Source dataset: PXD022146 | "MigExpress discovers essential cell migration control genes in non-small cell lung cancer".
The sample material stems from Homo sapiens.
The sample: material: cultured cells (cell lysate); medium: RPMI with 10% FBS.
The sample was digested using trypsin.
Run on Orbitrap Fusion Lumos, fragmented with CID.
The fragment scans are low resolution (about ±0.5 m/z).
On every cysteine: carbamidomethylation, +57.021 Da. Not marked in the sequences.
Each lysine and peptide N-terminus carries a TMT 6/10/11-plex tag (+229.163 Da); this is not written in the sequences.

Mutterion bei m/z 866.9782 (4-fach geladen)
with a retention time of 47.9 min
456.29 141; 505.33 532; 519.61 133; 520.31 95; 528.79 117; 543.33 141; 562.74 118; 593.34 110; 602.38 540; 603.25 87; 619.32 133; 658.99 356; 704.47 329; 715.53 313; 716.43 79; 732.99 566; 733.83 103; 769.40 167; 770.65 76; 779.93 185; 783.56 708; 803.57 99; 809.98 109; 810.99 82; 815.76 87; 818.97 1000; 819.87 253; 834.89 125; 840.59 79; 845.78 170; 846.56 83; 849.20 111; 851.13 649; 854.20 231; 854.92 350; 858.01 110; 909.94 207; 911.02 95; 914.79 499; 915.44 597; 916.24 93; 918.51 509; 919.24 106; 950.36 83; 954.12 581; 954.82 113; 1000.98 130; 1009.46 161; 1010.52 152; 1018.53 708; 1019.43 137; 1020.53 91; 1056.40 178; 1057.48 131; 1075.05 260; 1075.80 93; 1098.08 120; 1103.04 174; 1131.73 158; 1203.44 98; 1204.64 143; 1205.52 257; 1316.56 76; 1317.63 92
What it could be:
- LISPESTVM(+15.99)LLEAQAATGGIIDPHRNEK: 99%
Elemental formula: C145[13C]8H256N38[15N]2O48S
Calculated mass: 3463.8750 Da
Bond coverage: 18 of 27
Protein: Desmoplakin (DSP, P15924)
Taxon: Homo sapiens
Stretches of unproven order: L1-I2, P4-E5, S6-V8, G19-I21, P23-R25, E27-K28
Peak annotations: b2 = 456.29 | y2 = 505.33 | b3 = 543.33 | y7^2 = 562.74 | b9^2 or y3-NH3 = 602.38 | y3 = 619.32 | b10^2 = 658.99 | y10^2 = 704.47 | b11^2 = 715.53 | y11^2 = 732.99 | b5 = 769.40 | y12^2 = 783.56 | y13^2 = 818.97 | y14^2 = 854.92 | b15^2 = 915.44 | y15^2 = 918.51 | b16^2 = 950.36 | y16^2 = 954.12 | b17^2 = 1000.98 | y6 = 1009.46 | y17^2 = 1018.53 | b8 = 1056.40 | b8+i = 1057.48 | y18^2 = 1075.05 | y19^2 = 1131.73 | b9 = 1203.44 | y20^2 = 1205.52 | b10 = 1316.56